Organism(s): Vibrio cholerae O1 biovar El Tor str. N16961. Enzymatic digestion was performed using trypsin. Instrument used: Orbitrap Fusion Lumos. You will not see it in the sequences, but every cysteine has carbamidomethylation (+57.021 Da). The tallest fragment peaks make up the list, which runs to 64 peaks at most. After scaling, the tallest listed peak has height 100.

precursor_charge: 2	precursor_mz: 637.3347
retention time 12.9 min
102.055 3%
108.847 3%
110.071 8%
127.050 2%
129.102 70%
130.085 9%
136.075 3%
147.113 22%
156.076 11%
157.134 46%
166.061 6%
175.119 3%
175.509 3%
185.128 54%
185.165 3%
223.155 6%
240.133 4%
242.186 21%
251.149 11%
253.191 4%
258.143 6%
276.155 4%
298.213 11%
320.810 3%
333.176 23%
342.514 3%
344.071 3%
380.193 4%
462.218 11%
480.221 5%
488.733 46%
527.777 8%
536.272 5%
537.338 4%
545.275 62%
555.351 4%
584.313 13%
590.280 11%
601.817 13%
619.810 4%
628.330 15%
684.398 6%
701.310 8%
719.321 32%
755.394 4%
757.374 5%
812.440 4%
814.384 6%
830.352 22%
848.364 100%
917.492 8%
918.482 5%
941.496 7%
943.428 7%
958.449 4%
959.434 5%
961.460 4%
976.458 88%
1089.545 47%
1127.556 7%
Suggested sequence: ALLKEEQEGEK
Conf.: 99%
Modifications: none; Bonds covered: 10 of 10; Precursor neutral mass: 1272.655 Da
Peak annotations: 147.113 (y1) | 276.155 (y2) | 333.176 (y3) | 462.218 (y4) | 590.280 (y5) | 719.321 (y6) | 848.364 (y7) | 976.458 (y8) | 488.733 (y8^2) | 1089.545 (y9) | 545.275 (y9^2) | 601.817 (y10^2) | 185.128 (b2) | 298.213 (b3) | 555.351 (b5) | 684.398 (b6) | 941.496 (b8) | 1127.556 (b10) | 129.102 (y1-H2O) | 130.085 (y1-NH3) | 258.143 (y2-H2O) | 701.310 (y6-H2O) | 830.352 (y7-H2O) | 958.449 (y8-H2O) | 959.434 (y8-NH3) | 480.221 (y8-NH3^2) | 536.272 (y9-H2O^2) | 537.338 (b5-H2O) | 157.134 (a2) | 628.330 (precursor-H2O^2) | 242.186 (int LK) | 102.055 (imm. E)